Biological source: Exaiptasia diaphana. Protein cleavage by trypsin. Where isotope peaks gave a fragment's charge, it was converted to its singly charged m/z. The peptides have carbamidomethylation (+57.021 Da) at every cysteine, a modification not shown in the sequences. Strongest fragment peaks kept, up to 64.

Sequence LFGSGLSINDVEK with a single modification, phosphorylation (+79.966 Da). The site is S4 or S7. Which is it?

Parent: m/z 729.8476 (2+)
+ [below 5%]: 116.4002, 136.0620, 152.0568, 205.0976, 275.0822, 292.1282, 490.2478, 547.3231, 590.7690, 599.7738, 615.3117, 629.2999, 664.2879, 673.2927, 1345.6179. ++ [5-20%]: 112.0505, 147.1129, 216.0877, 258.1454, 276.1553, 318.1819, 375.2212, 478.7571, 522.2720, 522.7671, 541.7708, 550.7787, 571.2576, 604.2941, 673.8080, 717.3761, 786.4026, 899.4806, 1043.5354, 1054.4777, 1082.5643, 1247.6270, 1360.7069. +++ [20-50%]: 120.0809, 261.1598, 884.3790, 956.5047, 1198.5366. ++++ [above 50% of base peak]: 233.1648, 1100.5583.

Result: site S7, LFGSGLS(ph)INDVEK. Evidence: y7 at 884.3790 and y9 at 1054.4777. Fits S7. Does not fit S4.

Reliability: almost certain
Labelled peaks:
* 120.0809 = imm(F)
* 147.1129 = y1
* 205.0976 = FG internal
* 233.1648 = a2
* 258.1454 = y2-H2O
* 261.1598 = b2
* 276.1553 = y2
* 292.1282 = FGS internal
* 318.1819 = b3
* 375.2212 = y3
* 478.7571 = y9-H3PO4++
* 490.2478 = y4
* 522.2720 = y10-H3PO4++
* 550.7787 = y11-H3PO4++
* 571.2576 = y10++
* 590.7690 = y11-H2O++
* 599.7738 = y11++
* 604.2941 = y5
* 664.2879 = y12-H2O++
* 673.2927 = y12++
* 717.3761 = y6
* 786.4026 = y7-H3PO4
* 884.3790 = y7
* 899.4806 = y8-H3PO4
* 956.5047 = y9-H3PO4
* 1043.5354 = y10-H3PO4
* 1054.4777 = y9
* 1100.5583 = y11-H3PO4
* 1198.5366 = y11
* 1247.6270 = y12-H3PO4
* 1345.6179 = y12